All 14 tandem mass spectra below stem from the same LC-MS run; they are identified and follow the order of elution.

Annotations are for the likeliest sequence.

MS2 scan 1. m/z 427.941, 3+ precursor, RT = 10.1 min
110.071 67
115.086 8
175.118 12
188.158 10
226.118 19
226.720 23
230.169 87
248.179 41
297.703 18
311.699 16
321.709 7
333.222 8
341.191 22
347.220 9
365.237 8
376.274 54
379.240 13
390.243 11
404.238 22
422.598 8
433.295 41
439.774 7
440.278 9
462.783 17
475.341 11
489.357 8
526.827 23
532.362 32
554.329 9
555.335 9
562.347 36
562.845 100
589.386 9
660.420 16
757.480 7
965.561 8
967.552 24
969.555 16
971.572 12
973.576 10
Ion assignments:
| m/z | ion |
|---|---|
| 376.274 | y1 +K(tmt) |
| 475.341 | y2 +V |
| 589.386 | y3 +N |
| 660.420 | y4 +A |
| 311.699 | b3²⁺ +(tmt)-HVR |
| 347.220 | b4²⁺ +A |
| 404.238 | b5²⁺ +N |
| 110.071 | H immonium |
| 230.169 | intact tag |
Likeliest peptide: (tmt)-HVRANVK(tmt) - 99%
Modifications: a TMT 6/10/11-plex tag on the N-terminus and a TMT 6/10/11-plex tag on K7; Molecular formula: C51[13C]8H102N16[15N]2O13

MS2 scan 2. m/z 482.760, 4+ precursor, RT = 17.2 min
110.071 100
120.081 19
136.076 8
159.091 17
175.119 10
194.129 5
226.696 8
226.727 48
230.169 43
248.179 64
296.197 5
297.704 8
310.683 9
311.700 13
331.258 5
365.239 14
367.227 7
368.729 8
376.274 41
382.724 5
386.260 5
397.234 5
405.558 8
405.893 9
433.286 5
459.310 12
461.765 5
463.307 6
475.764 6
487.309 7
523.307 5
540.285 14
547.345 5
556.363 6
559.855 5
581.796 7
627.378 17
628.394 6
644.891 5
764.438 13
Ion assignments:
| m/z | ion |
|---|---|
| 376.274 | y1 +K(tmt) |
| 523.307 | y2 +M(ox) |
| 310.683 | y3²⁺ +P |
| 367.227 | b1 +(tmt)-H |
| 627.378 | b3 +LF |
| 764.438 | b4 +H |
| 382.724 | b4²⁺ |
| 475.764 | b5²⁺ +W |
| 540.285 | b6²⁺ +E |
| 459.310 | y2-CH4SO |
| 556.363 | y3-CH4SO |
| 581.796 | b7-H2O²⁺ |
| 110.071 | H immonium |
| 120.081 | F immonium |
| 159.091 | W immonium |
| 230.169 | intact tag |
Likeliest peptide: (tmt)-HLFHWETQPM(ox)K(tmt) - 99%
Modifications: a TMT 6/10/11-plex tag on the N-terminus, oxidation on M10 and a TMT 6/10/11-plex tag on K11; Molecular formula: C84[13C]8H136N20[15N]2O21S

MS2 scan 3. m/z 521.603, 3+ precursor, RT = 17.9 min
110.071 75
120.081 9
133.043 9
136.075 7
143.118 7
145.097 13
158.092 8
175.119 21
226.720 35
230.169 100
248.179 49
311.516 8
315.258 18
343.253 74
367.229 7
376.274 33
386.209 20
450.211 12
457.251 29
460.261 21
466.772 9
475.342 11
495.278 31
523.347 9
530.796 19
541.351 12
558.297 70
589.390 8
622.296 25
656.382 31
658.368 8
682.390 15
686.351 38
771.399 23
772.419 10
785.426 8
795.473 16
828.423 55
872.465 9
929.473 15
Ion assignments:
| m/z | ion |
|---|---|
| 175.119 | y1 +R |
| 450.211 | y3 +QM(ox) |
| 622.296 | y5 +TA |
| 343.253 | b1 +(tmt)-L |
| 541.351 | b3 +PT |
| 656.382 | b4 +D |
| 771.399 | b5 +D |
| 828.423 | b6 +G |
| 158.092 | y1-NH3 |
| 386.209 | y3-CH4SO |
| 457.251 | y4-CH4SO |
| 558.297 | y5-CH4SO |
| 523.347 | b3-H2O |
| 315.258 | a1 |
| 230.169 | intact tag |
Likeliest peptide: (tmt)-LPTDDGLTAQM(ox)R - 99%
Modifications: a TMT 6/10/11-plex tag on the N-terminus and oxidation on M11; Molecular formula: C62[13C]4H112N17[15N]O23S

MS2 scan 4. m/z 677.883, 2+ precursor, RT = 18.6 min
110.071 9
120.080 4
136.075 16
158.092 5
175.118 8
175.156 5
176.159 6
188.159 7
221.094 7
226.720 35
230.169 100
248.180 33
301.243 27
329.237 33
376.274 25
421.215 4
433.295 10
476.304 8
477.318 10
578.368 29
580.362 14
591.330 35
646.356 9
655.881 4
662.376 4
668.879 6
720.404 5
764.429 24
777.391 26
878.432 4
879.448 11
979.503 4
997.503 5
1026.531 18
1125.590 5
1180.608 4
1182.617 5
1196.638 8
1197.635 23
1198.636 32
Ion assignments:
| m/z | ion |
|---|---|
| 376.274 | y1 +K(tmt) |
| 477.318 | y2 +T |
| 578.368 | y3 +T |
| 764.429 | y5 +AD |
| 879.448 | y6 +D |
| 1026.531 | y7 +F |
| 329.237 | b1 +(tmt)-V |
| 476.304 | b2 +F |
| 591.330 | b3 +D |
| 662.376 | b4 +A |
| 777.391 | b5 +D |
| 878.432 | b6 +T |
| 979.503 | b7 +T |
| 301.243 | a1 |
| 668.879 | parent-H2O²⁺ |
| 120.080 | F immonium |
| 230.169 | intact tag |
Likeliest peptide: (tmt)-VFDADTTK(tmt) - 99%
Modifications: a TMT 6/10/11-plex tag on the N-terminus and a TMT 6/10/11-plex tag on K8; Molecular formula: C55[13C]8H101N11[15N]2O19

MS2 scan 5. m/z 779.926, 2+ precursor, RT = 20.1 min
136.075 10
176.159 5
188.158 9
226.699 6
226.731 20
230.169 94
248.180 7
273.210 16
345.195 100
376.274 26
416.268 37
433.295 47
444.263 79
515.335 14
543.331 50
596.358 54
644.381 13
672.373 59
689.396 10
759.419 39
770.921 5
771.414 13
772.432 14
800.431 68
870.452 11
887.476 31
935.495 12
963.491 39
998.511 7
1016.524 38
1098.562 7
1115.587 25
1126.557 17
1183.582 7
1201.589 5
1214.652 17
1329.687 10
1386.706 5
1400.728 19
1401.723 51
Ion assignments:
| m/z | ion |
|---|---|
| 376.274 | y1 +K(tmt) |
| 433.295 | y2 +G |
| 596.358 | y3 +Y |
| 759.419 | y4 +Y |
| 887.476 | y5 +Q |
| 1016.524 | y6 +E |
| 1115.587 | y7 +V |
| 1214.652 | y8 +V |
| 345.195 | b1 +(tmt)-D |
| 444.263 | b2 +V |
| 543.331 | b3 +V |
| 672.373 | b4 +E |
| 800.431 | b5 +Q |
| 963.491 | b6 +Y |
| 1126.557 | b7 +Y |
| 1183.582 | b8 +G |
| 870.452 | y5-NH3 |
| 998.511 | y6-H2O |
| 1098.562 | y7-NH3 |
| 416.268 | a2 |
| 515.335 | a3 |
| 644.381 | a4 |
| 772.432 | a5 |
| 935.495 | a6 |
| 770.921 | parent-H2O²⁺ |
| 771.414 | parent-NH3²⁺ |
| 136.075 | Y immonium |
| 230.169 | intact tag |
Likeliest peptide: (tmt)-DVVEQYYGK(tmt) - 99%
Modifications: a TMT 6/10/11-plex tag on the N-terminus and a TMT 6/10/11-plex tag on K9; Molecular formula: C66[13C]8H113N13[15N]2O21

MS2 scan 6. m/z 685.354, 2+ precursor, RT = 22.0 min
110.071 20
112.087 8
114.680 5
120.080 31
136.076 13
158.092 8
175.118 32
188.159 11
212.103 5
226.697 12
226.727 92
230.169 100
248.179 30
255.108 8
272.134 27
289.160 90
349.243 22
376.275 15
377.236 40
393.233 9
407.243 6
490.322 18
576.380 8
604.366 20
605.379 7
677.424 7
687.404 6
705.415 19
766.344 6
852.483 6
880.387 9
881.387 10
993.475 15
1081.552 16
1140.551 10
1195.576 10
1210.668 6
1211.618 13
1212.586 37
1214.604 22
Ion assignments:
| m/z | ion |
|---|---|
| 175.118 | y1 +R |
| 289.160 | y2 +N |
| 766.344 | y6 |
| 880.387 | y7 +N |
| 993.475 | y8 +I |
| 377.236 | b1 +(tmt)-F |
| 490.322 | b2 +I |
| 604.366 | b3 +N |
| 705.415 | b4 +T |
| 852.483 | b5 +F |
| 1081.552 | b7 +ND |
| 1195.576 | b8 +N |
| 158.092 | y1-NH3 |
| 272.134 | y2-NH3 |
| 687.404 | b4-H2O |
| 349.243 | a1 |
| 576.380 | a3 |
| 677.424 | a4 |
| 112.087 | R-NH3 immonium |
| 120.080 | F immonium |
| 230.169 | intact tag |
| 605.379 | b3 M+1 |
| 881.387 | y7 M+1 |
Likeliest peptide: (tmt)-FINTFNDNR - 99%
Modifications: a TMT 6/10/11-plex tag on the N-terminus; Molecular formula: C58[13C]4H93N16[15N]O18

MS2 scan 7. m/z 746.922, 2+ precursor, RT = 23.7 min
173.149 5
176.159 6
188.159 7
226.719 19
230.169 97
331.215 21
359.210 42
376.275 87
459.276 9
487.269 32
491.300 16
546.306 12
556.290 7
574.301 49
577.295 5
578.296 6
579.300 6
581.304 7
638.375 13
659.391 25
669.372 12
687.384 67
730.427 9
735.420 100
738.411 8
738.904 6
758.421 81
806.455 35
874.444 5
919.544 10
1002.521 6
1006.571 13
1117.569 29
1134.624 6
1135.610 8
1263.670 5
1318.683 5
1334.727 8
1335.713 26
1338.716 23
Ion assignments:
| m/z | ion |
|---|---|
| 376.275 | y1 +K(tmt) |
| 491.300 | y2 +D |
| 638.375 | y3 +F |
| 735.420 | y4 +P |
| 806.455 | y5 +A |
| 919.544 | y6 +L |
| 1006.571 | y7 +S |
| 1134.624 | y8 +Q |
| 359.210 | b1 +(tmt)-E |
| 487.269 | b2 +Q |
| 574.301 | b3 +S |
| 687.384 | b4 +L |
| 758.421 | b5 +A |
| 1117.569 | b8 +PFD |
| 556.290 | b3-H2O |
| 669.372 | b4-H2O |
| 331.215 | a1 |
| 459.276 | a2 |
| 546.306 | a3 |
| 659.391 | a4 |
| 730.427 | a5 |
| 738.411 | parent-NH3²⁺ |
| 230.169 | intact tag |
| 738.904 | parent-NH3²⁺ M+1 |
| 1135.610 | y8 M+1 |
Likeliest peptide: (tmt)-EQSLAPFDK(tmt) - 99%
Modifications: a TMT 6/10/11-plex tag on the N-terminus and a TMT 6/10/11-plex tag on K9; Molecular formula: C62[13C]8H111N13[15N]2O20

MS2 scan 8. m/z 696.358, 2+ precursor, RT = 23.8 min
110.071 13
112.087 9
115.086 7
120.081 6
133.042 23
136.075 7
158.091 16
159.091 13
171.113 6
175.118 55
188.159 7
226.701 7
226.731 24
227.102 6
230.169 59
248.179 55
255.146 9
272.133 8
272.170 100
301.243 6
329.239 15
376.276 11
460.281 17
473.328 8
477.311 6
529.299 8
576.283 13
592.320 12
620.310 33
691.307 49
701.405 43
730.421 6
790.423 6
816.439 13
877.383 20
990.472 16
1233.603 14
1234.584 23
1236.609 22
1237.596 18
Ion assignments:
| m/z | ion |
|---|---|
| 175.118 | y1 +R |
| 701.405 | y6 |
| 816.439 | y7 +D |
| 576.283 | b4 |
| 691.307 | b5 +D |
| 877.383 | b6 +W |
| 990.472 | b7 +L |
| 158.091 | y1-NH3 |
| 272.133 | y3-NH3 |
| 112.087 | R-NH3 immonium |
| 159.091 | W immonium |
| 230.169 | intact tag |
Likeliest peptide: (tmt)-GSSDDWLIGGR - 99%
Modifications: a TMT 6/10/11-plex tag on the N-terminus; Molecular formula: C57[13C]4H95N16[15N]O20

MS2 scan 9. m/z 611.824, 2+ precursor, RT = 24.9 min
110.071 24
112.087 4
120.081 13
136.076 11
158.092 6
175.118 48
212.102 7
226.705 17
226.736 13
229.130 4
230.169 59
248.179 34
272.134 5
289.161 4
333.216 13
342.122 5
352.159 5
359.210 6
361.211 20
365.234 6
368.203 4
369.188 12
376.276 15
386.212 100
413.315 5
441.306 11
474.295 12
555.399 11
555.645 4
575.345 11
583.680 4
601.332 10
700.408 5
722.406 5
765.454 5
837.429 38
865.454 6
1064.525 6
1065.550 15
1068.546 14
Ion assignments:
| m/z | ion |
|---|---|
| 175.118 | y1 +R |
| 289.161 | y2 +N |
| 386.212 | y3 +P |
| 361.211 | b1 +(tmt)-M |
| 474.295 | b2 +L |
| 575.345 | b3 +T |
| 722.406 | b4 +F |
| 837.429 | b5 +D |
| 158.092 | y1-NH3 |
| 272.134 | y2-NH3 |
| 368.203 | y3-H2O |
| 369.188 | y3-NH3 |
| 333.216 | a1 |
| 212.102 | int. PN |
| 112.087 | R-NH3 immonium |
| 120.081 | F immonium |
| 230.169 | intact tag |
Likeliest peptide: (tmt)-MLTFDPNR - 99%
Modifications: a TMT 6/10/11-plex tag on the N-terminus; Molecular formula: C51[13C]4H88N13[15N]O15S

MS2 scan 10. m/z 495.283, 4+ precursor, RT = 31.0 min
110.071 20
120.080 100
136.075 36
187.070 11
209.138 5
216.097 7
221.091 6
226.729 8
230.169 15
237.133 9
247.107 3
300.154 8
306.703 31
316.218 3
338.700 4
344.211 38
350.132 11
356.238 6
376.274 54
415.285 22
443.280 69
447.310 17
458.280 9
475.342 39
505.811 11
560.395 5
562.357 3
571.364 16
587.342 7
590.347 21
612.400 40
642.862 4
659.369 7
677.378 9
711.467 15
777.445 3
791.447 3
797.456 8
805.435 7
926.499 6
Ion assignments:
| m/z | ion |
|---|---|
| 376.274 | y1 +K(tmt) |
| 475.342 | y2 +V |
| 612.400 | y3 +H |
| 306.703 | y3²⁺ |
| 711.467 | y4 +V |
| 356.238 | y4²⁺ |
| 505.811 | y7²⁺ +GEI |
| 587.342 | y8²⁺ +Y |
| 344.211 | b1 +(tmt)-N |
| 443.280 | b2 +V |
| 590.347 | b3 +F |
| 677.378 | b4 +S |
| 805.435 | b5 +Q |
| 642.862 | y9-NH3²⁺ |
| 659.369 | b4-H2O |
| 316.218 | a1 |
| 415.285 | a2 |
| 562.357 | a3 |
| 777.445 | a5 |
| 187.070 | int. GE |
| 209.138 | int. VH-CO |
| 216.097 | int. SQ |
| 221.091 | int. YG |
| 237.133 | int. VH |
| 300.154 | int. GEI |
| 350.132 | int. YGE |
| 110.071 | H immonium |
| 120.080 | F immonium |
| 136.075 | Y immonium |
| 230.169 | intact tag |
Likeliest peptide: (tmt)-NVFSQYGEIVHVK(tmt) - 99%
Modifications: a TMT 6/10/11-plex tag on the N-terminus and a TMT 6/10/11-plex tag on K13; Molecular formula: C86[13C]8H146N20[15N]2O24

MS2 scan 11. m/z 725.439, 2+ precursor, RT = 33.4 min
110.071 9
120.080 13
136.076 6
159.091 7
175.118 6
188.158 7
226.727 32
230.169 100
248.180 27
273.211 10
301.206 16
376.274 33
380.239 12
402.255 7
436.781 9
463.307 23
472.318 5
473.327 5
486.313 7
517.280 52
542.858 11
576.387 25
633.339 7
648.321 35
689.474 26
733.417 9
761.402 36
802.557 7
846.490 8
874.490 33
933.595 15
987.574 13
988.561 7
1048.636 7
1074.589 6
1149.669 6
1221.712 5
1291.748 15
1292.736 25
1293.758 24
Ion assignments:
| m/z | ion |
|---|---|
| 376.274 | y1 +K(tmt) |
| 463.307 | y2 +S |
| 576.387 | y3 +L |
| 689.474 | y4 +L |
| 802.557 | y5 +I |
| 933.595 | y6 +M |
| 1048.636 | y7 +D |
| 1149.669 | y8 +T |
| 301.206 | b1 +(tmt)-A |
| 402.255 | b2 +T |
| 517.280 | b3 +D |
| 648.321 | b4 +M |
| 761.402 | b5 +I |
| 874.490 | b6 +L |
| 987.574 | b7 +L |
| 1074.589 | b8 +S |
| 273.211 | a1 |
| 733.417 | a5 |
| 846.490 | a6 |
| 230.169 | intact tag |
| 988.561 | b7 M+1 |
Likeliest peptide: (tmt)-ATDMILLSK(tmt) - 99%
Modifications: a TMT 6/10/11-plex tag on the N-terminus and a TMT 6/10/11-plex tag on K9; Molecular formula: C59[13C]8H118N12[15N]2O18S

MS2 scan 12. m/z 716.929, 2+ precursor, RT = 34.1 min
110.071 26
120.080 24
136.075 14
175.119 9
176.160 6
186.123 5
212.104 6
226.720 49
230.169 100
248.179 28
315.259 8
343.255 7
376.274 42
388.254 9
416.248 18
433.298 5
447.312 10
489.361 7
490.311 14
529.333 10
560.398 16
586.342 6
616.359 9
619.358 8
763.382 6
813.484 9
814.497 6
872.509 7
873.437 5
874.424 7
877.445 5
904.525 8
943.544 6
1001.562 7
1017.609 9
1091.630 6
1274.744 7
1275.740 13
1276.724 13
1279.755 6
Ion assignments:
| m/z | ion |
|---|---|
| 376.274 | y1 +K(tmt) |
| 490.311 | y2 +N |
| 619.358 | y3 +E |
| 904.525 | y6 +SVV |
| 1017.609 | y7 +L |
| 416.248 | b1 +(tmt)-W |
| 529.333 | b2 +L |
| 616.359 | b3 +S |
| 814.497 | b5 +VV |
| 943.544 | b6 +E |
| 388.254 | a1 |
| 230.169 | intact tag |
Likeliest peptide: (tmt)-WLSVVENK(tmt) - 99%
Modifications: a TMT 6/10/11-plex tag on the N-terminus and a TMT 6/10/11-plex tag on K8; Molecular formula: C61[13C]8H111N13[15N]2O17

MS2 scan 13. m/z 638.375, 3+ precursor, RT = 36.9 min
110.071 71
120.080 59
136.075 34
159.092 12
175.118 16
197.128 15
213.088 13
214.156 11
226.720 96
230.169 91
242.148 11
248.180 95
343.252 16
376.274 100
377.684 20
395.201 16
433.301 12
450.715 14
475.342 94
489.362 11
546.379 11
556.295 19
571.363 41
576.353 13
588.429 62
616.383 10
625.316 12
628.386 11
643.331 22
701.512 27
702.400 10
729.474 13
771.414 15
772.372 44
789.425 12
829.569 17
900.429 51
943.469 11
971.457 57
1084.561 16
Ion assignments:
| m/z | ion |
|---|---|
| 376.274 | y1 +K(tmt) |
| 475.342 | y2 +V |
| 588.429 | y3 +I |
| 701.512 | y4 +I |
| 829.569 | y5 +Q |
| 556.295 | b2 +(tmt)-YY |
| 643.331 | b3 +S |
| 772.372 | b4 +E |
| 900.429 | b5 +Q |
| 971.457 | b6 +A |
| 1084.561 | b7 +I |
| 625.316 | b3-H2O |
| 943.469 | a6 |
| 214.156 | int. IQ-CO |
| 242.148 | int. IQ |
| 136.075 | Y immonium |
| 230.169 | intact tag |
Likeliest peptide: (tmt)-YYSEQAIQIIVK(tmt) - 99%
Modifications: a TMT 6/10/11-plex tag on the N-terminus and a TMT 6/10/11-plex tag on K12; Molecular formula: C84[13C]8H147N17[15N]2O24

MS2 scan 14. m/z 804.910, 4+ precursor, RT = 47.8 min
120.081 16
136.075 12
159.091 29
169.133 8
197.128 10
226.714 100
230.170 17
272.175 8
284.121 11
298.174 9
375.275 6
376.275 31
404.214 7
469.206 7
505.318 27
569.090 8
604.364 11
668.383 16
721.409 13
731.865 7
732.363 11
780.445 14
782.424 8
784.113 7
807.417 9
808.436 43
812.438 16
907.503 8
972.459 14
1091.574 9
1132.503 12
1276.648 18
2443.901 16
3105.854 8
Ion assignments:
| m/z | ion |
|---|---|
| 376.275 | y1 +K(tmt) |
| 505.318 | y2 +E |
| 668.383 | y3 +Y |
| 812.438 | y5 +GS |
| 972.459 | y6 +C(cam) |
| 1132.503 | y7 +C(cam) |
| 721.409 | b5 |
| 808.436 | b6 +S |
| 1091.574 | b9 +PGE |
| 1276.648 | b11 +GQ |
| 780.445 | a6 |
| 169.133 | int. VP-CO |
| 197.128 | int. VP |
| 284.121 | int. PGE |
| 298.174 | int. PVT |
| 469.206 | int. PGEGQ |
| 120.081 | F immonium |
| 136.075 | Y immonium |
| 159.091 | W immonium |
| 230.170 | intact tag |
Likeliest peptide: (tmt)-FLSSGSPGEGQWIVPVTLC(cam)C(cam)GSYEK(tmt) - 90%
Modifications: a TMT 6/10/11-plex tag on the N-terminus, carbamidomethylation on C19, carbamidomethylation on C20 and a TMT 6/10/11-plex tag on K25; Molecular formula: C138[13C]8H224N32[15N]2O43S2

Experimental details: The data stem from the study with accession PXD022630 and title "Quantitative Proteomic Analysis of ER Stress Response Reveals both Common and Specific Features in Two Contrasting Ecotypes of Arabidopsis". Taxon: Arabidopsis thaliana. The study compares the proteome response to endoplasmic reticulum stress, induced by tunicamycin, in seedlings of two Arabidopsis ecotypes (Col and Ler) differing in stress sensitivity, with a bzip28 bzip60 double mutant in the Col background as a further control. Untreated and treated seedlings were analysed in three biological replicates using TMT isobaric labelling, so each run holds a mix of conditions. Sample conditions: material: whole seedlings. Peptides were produced with trypsin as the protease. Instrument = Q Exactive; fragmentation = HCD.